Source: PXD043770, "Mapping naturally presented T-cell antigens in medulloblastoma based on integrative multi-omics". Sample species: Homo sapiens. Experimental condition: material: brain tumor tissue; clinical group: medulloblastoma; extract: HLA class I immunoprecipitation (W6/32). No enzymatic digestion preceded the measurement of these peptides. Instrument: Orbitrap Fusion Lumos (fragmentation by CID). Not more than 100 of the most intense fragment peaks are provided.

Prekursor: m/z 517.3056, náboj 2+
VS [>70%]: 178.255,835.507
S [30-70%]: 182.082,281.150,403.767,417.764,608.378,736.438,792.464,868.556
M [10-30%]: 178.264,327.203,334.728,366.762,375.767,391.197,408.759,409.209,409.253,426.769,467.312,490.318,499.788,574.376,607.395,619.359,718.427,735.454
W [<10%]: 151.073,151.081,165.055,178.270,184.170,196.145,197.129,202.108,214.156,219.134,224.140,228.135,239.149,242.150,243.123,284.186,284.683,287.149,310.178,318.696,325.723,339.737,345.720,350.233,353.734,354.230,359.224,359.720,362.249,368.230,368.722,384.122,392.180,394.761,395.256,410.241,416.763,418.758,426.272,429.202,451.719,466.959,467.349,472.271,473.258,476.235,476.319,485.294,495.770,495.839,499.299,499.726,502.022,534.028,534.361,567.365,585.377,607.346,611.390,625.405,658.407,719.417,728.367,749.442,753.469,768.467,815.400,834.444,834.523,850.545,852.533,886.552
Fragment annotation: 182.082 y1, 214.156 a2, 224.140 b2-H2O, 228.135 int. VQ, 242.150 b2, 281.150 y2, 327.203 int. VVQ, 368.722 b7-NH3 2+, 391.197 y3-H2O, 392.180 y3-NH3, 409.209 y3, 409.253 b4-H2O, 410.241 b4-NH3, 417.764 b8-H2O 2+, 426.272 int. VVQV, 426.769 b8 2+, 607.346 y5, 607.395 b6-H2O, 608.378 b6-NH3, 625.405 b6, 736.438 b7-NH3, 753.469 b7, 792.464 y7, 834.523 b8-H2O, 835.507 b8-NH3, 852.533 b8
Peptide call: QIGKVVQVY (prob. 0.99)
Chemical formula: C48H80N12O13; Bond coverage: 5 of 8; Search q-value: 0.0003; Residues the ladder does not order: Q1-I2, G3-K4